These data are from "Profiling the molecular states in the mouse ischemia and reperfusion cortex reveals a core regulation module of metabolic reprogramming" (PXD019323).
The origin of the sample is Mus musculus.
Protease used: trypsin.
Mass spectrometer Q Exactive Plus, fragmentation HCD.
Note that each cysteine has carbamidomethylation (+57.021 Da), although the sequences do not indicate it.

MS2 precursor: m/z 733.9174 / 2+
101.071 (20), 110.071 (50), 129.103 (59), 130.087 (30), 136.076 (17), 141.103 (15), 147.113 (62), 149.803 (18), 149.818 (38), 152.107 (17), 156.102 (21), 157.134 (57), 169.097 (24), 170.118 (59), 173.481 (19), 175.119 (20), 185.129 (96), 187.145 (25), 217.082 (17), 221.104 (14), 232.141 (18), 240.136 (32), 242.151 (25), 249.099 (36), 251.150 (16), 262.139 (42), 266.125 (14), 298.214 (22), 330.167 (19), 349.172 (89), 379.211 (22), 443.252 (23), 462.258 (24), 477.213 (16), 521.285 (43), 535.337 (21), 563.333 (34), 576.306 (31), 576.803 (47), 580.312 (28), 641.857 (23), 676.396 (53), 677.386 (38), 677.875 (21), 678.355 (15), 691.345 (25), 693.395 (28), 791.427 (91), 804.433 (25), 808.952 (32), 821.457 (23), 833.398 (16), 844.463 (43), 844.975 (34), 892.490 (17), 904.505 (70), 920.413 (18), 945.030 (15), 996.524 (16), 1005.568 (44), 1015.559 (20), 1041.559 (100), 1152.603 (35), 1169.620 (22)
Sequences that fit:
- IAIQHLDK(hib)ISDK 90%
Modifications: hydroxyisobutyrylation on K8
Elemental formula: C65H111N17O21
Calculated mass: 1465.8140 Da
Cleavages seen: 9 of 11
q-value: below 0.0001
Protein: T-complex protein 1 subunit epsilon (Cct5, P80316)
Taxon: Mus musculus
Neutral mass: 1465.820 Da
Order not fixed by the main ion series: I1-A2, L6-D7
Peak identities: Imm-Q at 101.071, Imm-H at 110.071, y1-H2O at 129.103, y1-NH3 at 130.087, y1 at 147.113, a2 at 157.134, b2 at 185.129, internal-IQ at 242.151, internal-HL at 251.150, y2 at 262.139, internal-QH at 266.125, b3 at 298.214, internal-DK(hib) at 330.167, y3 at 349.172, internal-IQH at 379.211, internal-LDK(hib) at 443.252, y4 at 462.258, y8++ at 521.285, a5 at 535.337, b5 at 563.333, y9-H2O++ at 576.306, y9-NH3++ at 576.803, internal-HLDK(hib) at 580.312, y10++ at 641.857, y5 at 676.396, y7 at 904.505, b8 at 1005.568, y8 at 1041.559, y9-NH3 at 1152.603, y9 at 1169.620